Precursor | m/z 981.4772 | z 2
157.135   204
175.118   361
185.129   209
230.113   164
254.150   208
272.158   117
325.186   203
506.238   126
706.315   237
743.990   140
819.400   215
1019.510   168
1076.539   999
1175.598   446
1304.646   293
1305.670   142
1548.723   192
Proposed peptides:
- AISAADEEVGSLIAEAMER: almost certain
Modifications: none; Calculated monoisotopic mass: 1960.9412 Da; Error: -0.7 ppm; Intensity explained: 94%; Bonds covered: 11 of 18; Order not shown by the fragments: A1-I2, D6-E7, S11-L12, A14-E15, A16-E18
Fragment matches:
y1	175.118
y4	506.238
y6	706.315
y7	819.400
y9	1019.510
y10	1076.539
y11	1175.598
y12	1304.646
y14	1548.723
b2	185.129
b3	272.158
b3-H2O	254.150
b4-H2O	325.186
a2	157.135
internal SAA	230.113

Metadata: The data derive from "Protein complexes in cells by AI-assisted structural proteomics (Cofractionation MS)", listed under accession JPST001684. The sample comes from Bacillus subtilis subsp. subtilis str. 168. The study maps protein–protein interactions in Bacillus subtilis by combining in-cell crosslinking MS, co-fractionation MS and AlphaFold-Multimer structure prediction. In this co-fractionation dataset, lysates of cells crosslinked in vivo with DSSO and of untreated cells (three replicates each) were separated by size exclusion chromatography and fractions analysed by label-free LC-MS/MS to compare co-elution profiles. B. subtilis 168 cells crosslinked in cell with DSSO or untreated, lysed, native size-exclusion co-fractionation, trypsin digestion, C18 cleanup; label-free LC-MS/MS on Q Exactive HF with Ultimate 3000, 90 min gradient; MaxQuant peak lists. The sample: strain: 168. Protease: trypsin.